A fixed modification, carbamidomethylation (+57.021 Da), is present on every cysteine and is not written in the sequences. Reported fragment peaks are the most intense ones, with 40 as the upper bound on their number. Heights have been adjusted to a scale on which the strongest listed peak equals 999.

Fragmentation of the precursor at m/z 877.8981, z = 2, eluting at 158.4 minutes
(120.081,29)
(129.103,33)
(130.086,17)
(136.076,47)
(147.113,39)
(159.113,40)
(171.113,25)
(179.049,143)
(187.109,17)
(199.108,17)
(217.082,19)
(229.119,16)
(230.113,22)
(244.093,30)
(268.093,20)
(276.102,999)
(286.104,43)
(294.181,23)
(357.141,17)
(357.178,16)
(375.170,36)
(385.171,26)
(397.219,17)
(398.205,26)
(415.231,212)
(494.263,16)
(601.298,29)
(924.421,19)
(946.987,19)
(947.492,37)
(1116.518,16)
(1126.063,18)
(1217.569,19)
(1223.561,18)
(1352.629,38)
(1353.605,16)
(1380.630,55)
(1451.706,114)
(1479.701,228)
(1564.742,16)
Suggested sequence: DTSVEDALERTYVPC, 0.99
Modifications: only the fixed ones
Formula: C73H115N19O29S
Theoretical neutral mass: 1753.7829 Da
Precursor error: -0.7 ppm
Share of listed intensity explained: 72%
Protein: Large ribosomal subunit protein uL24m (MRPL24, Q96A35)
Protein positions: 176-190
Species: Homo sapiens
Order taken from the database: D1-T2, S3-V4, E5-L8, E9-R10
Assignments: 179.049 = y1; 276.102 = y2; 375.170 = y3; 924.421 = y7; 1352.629 = y11; 217.082 = b2; 1116.518 = b10; 1217.569 = b11; 1380.630 = b12; 1479.701 = b13; 286.104 = b3-H2O; 385.171 = b4-H2O; 1451.706 = a13; 159.113 = int. SV-CO; 187.109 = int. SV; 229.119 = int. VE; 136.076 = imm Y

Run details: Species of origin: Homo sapiens. The sample: material: colorectal tissue, microdissected cells (FFPE); clinical group: adenoma. Which fragmentation method? HCD.